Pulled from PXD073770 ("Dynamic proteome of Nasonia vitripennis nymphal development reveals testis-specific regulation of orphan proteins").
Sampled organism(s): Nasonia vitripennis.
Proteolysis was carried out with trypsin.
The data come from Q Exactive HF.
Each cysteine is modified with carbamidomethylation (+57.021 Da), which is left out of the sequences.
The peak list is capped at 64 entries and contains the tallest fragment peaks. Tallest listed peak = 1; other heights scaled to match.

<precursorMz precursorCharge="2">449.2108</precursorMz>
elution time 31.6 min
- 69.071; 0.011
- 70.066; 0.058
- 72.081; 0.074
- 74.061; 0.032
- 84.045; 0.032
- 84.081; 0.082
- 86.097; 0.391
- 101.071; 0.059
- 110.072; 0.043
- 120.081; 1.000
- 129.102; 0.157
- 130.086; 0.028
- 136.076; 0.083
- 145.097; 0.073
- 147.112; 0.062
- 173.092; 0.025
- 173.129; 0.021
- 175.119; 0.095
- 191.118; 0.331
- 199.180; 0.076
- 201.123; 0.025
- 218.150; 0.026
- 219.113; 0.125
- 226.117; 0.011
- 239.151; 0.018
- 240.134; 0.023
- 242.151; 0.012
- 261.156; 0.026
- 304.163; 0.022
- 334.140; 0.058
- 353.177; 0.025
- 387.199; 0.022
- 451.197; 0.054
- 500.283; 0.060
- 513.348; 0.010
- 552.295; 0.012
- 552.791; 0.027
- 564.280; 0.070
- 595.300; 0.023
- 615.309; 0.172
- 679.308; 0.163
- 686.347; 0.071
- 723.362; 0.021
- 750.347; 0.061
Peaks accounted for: y1 +R 175.12 | y2 +E 304.16 | y3 +M(+15.99) 451.20 | y4 +L 564.28 | y5 +D 679.31 | y6 +A 750.35 | b2 +FA 219.11 | b3 +D 334.14 | y3-CH4SO 387.20 | y4-CH4SO 500.28 | y5-CH4SO 615.31 | y6-CH4SO 686.35 | a2 191.12 | E-H2O immonium 84.05 | L/I immonium 86.10 | F immonium 120.08
Shortlist:
1. FADLM(+15.99)ER (firm)
Molecular formula: C38H60N10O13S; Calculated mass: 896.4062 Da; Mass error: +0.9 ppm; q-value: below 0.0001; Organism: Nasonia vitripennis; Neutral mass: 896.407 Da